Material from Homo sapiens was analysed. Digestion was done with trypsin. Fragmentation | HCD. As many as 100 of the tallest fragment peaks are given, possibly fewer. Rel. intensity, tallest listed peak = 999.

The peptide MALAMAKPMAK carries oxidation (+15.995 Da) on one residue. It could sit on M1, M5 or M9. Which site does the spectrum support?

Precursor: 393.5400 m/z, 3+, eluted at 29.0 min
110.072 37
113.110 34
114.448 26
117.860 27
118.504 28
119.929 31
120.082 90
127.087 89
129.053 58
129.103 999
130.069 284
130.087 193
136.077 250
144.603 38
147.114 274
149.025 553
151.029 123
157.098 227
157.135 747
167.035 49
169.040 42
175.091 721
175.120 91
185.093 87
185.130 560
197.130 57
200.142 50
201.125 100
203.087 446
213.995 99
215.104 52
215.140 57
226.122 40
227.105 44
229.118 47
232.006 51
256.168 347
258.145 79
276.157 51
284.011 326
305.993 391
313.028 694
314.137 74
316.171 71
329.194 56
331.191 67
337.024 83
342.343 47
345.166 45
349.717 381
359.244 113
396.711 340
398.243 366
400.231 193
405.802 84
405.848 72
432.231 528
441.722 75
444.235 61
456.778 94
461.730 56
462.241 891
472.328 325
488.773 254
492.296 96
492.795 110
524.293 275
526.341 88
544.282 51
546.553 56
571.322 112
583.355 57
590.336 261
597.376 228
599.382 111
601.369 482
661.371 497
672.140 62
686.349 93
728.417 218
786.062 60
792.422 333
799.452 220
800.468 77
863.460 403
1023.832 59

y4+ at 462.241, y5+ at 590.336 and y6+ at 661.371 will fit M9 but will not fit M5. M9 accounts for y8++ at 432.231, y4+ at 462.241 and y6+ at 661.371, which M1 cannot do. So it is M9: MALAMAKPM[Oxidation]AK.

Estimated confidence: probable
Explained peaks: 129.103: y1-H2O+ | 130.087: y1-NH3+ | 147.114: y1+ | 175.091: a2+ | 200.142: y2-H2O+ | 201.125: y2-NH3+ | 203.087: b2+ | 256.168: int ALA | 316.171: b3+ | 331.191: y6++ | 396.711: y7++ | 398.243: y4-CH4SO+ | 400.231: y8-CH4SO++ | 432.231: y8++ | 462.241: y4+ | 488.773: y9++ | 492.296: y10-CH4SO++ | 492.795: y10-CH4SO++ isotope | 524.293: y10++ | 526.341: y5-CH4SO+ | 590.336: y5+ | 597.376: y6-CH4SO+ | 661.371: y6+ | 728.417: y7-CH4SO+ | 792.422: y7+ | 799.452: y8-CH4SO+ | 863.460: y8+